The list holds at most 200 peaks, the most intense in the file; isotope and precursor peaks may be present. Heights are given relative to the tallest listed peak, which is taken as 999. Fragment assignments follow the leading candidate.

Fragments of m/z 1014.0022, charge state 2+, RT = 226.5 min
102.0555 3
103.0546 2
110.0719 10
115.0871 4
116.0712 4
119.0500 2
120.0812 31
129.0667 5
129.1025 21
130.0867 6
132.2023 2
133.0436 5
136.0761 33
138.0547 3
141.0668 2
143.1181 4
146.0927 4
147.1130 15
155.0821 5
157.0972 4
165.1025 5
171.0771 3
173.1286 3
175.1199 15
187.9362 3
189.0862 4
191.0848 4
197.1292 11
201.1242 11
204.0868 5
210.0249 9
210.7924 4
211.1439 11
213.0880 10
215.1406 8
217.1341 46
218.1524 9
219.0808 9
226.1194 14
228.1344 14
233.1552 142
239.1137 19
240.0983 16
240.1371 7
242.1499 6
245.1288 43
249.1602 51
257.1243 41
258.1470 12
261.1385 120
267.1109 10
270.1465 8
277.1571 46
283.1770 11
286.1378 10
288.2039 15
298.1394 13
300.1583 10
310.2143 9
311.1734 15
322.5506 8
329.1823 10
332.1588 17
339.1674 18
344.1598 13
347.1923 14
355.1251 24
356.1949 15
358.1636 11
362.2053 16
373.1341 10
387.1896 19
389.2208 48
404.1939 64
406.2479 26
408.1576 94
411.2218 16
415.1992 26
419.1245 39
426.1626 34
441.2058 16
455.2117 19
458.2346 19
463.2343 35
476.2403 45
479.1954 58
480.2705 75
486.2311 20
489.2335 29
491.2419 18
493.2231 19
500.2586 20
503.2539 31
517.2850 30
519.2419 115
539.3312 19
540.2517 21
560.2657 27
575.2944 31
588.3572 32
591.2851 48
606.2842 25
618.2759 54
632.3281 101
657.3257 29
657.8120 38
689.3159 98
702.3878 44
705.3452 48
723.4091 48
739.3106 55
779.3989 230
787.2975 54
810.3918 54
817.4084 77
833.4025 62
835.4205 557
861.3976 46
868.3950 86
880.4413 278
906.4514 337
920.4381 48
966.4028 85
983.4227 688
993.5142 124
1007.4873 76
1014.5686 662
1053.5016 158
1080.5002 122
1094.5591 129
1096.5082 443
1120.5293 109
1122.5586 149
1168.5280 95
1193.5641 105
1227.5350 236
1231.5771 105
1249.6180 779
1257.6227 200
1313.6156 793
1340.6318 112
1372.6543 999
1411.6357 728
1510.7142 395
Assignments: 147.1130 y1 +K | 519.2419 y4 +NEE | 632.3281 y5 +L | 779.3989 y6 +F | 880.4413 y7 +T | 993.5142 y8 +L | 1122.5586 y9 +E | 1411.6357 y11 +C(cam)E | 1510.7142 y12 +V | 389.2208 b3 +IFQ | 517.2850 b4 +Q | 129.1025 y1-H2O | 130.0867 y1-NH3 | 258.1470 y2-H2O | 387.1896 y3-H2O | 500.2586 b4-NH3 | 1231.5771 b10-NH3 | 355.1251 internal-NEE-H2O | 356.1949 internal-QQV | 362.2053 internal-LTF | 373.1341 internal-NEE | 404.1939 internal-FQQ | 419.1245 internal-C(cam)EE | 102.0555 imm(E) | 120.0812 imm(F) | 133.0436 imm(C(cam))
Possible sequences:
1. IFQQVC(cam)EELTFLNEEK, 90%
Modified residues: carbamidomethylation on C6 | Theoretical neutral mass: 2025.9717 Da | Error: +8.9 ppm | Intensity explained: 22% | Taxon: Toxoplasma gondii
Probably mixed in: LYLPVHEQNYDPFIPYM(ox)APYVEEAK, 3+, precursor 1014.83. Ions: 218.1524 y2 | 277.1571 b2 | 347.1923 y3 | 835.4205 y7 | 1094.5591 b9 | 1257.6227 b10 | 1313.6156 y11 | 1372.6543 b11

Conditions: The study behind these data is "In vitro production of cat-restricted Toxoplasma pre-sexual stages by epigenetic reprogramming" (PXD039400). The study covers Homo sapiens and Toxoplasma gondii RH. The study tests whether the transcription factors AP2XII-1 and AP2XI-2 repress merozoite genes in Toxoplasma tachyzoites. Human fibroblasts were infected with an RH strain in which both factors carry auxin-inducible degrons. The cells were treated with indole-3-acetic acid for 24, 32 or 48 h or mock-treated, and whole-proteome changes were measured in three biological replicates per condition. Infected human fibroblasts were lysed in cell lysis buffer. Proteins were stacked on a NuPAGE gel and digested in-gel with trypsin. NanoLC-MS/MS used a 200 cm µPAC column, a 360-min gradient and a Q Exactive HF. The sample: strain: RH AP2XII-1 mAID / AP2XI-2 mAID; material: infected human foreskin fibroblast cells; genotype: AP2XII-1 and AP2XI-2 conditional double knockdown (auxin-inducible degron); treatment: indole-3-acetic acid (AP2 depletion); time: 48 h; medium: DMEM with 10% fetal bovine serum. Protease: trypsin. Acquisition instrument: Q Exactive HF.